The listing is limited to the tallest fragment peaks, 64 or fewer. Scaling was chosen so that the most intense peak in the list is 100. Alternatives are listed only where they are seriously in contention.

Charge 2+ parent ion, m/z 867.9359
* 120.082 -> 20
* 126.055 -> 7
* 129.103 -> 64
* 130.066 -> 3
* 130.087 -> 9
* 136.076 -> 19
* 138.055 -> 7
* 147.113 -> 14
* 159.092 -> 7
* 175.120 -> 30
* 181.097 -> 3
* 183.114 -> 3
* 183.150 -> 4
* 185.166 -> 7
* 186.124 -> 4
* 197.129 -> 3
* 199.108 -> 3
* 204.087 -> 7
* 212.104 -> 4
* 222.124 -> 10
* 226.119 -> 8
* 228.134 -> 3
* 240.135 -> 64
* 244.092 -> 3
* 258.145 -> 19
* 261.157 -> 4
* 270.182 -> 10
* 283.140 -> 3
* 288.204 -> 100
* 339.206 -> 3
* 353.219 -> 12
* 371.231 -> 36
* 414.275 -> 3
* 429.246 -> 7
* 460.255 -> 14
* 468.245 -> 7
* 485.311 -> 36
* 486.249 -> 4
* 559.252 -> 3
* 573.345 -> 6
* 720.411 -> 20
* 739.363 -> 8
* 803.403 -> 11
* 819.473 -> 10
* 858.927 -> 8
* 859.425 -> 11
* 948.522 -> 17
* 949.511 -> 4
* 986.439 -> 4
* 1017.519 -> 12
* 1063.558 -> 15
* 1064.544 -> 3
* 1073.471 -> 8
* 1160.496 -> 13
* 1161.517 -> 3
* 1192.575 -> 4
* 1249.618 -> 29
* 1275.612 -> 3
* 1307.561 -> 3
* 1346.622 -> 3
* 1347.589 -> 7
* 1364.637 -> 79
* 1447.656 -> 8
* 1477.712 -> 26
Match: EKIN(+0.98)GEDEVFIGDIR [0.99]
Theoretical neutral mass: 1733.8472 Da
Cleavages seen: 13 of 14
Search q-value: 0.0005
Residues whose order the peaks leave open: G12-D13
Annotation: 175.120 is y1, 288.204 is y2, 460.255 is y4, 573.345 is y5, 720.411 is y6, 819.473 is y7, 948.522 is y8, 1063.558 is y9, 1192.575 is y10, 1249.618 is y11, 1364.637 is y12, 1477.712 is y13, 739.363 is y13++, 803.403 is y14++, 258.145 is b2, 371.231 is b3, 486.249 is b4, 1275.612 is b11, 1447.656 is b13, 1346.622 is y12-H2O, 1347.589 is y12-NH3, 240.135 is b2-H2O, 353.219 is b3-H2O, 468.245 is b4-H2O, 858.927 is parent-H2O++, 859.425 is parent-NH3++, 120.082 is imm. F

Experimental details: The sample analysed here came from Arabidopsis thaliana. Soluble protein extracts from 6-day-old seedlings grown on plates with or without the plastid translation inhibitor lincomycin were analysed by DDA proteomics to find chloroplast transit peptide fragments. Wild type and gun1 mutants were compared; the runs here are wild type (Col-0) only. Recorded for this sample: strain: Col-0; genotype: wild type; material: seedlings (cotyledons); treatment: none (no lincomycin); time: 6 days after sowing; extract: soluble protein fraction. The proteins were cleaved with trypsin. MS instrument: Q Exactive.